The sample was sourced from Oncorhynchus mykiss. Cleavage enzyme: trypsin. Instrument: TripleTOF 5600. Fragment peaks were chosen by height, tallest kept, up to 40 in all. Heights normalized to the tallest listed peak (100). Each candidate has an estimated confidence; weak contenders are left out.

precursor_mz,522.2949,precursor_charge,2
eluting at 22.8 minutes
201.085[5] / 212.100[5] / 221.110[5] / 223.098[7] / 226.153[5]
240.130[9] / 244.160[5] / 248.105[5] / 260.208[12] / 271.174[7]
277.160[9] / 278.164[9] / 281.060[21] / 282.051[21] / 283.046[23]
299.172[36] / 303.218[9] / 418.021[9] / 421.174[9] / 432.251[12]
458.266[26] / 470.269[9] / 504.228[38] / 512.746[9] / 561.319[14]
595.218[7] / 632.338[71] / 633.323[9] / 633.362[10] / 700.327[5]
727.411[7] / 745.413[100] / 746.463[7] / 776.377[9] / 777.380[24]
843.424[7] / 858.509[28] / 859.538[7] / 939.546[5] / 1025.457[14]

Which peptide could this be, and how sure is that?
NALIAEEKR
Conf.: firm

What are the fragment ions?
303.22 [y2], 432.25 [y3], 632.34 [y5], 745.41 [y6], 858.51 [y7], 299.17 [b3], 727.41 [y6-H2O], 271.17 [a3]

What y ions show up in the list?
y2, y3, y5, y6 and y7.

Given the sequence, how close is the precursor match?
That is an error of -1.8 ppm, since the calculated m/z is 522.2958.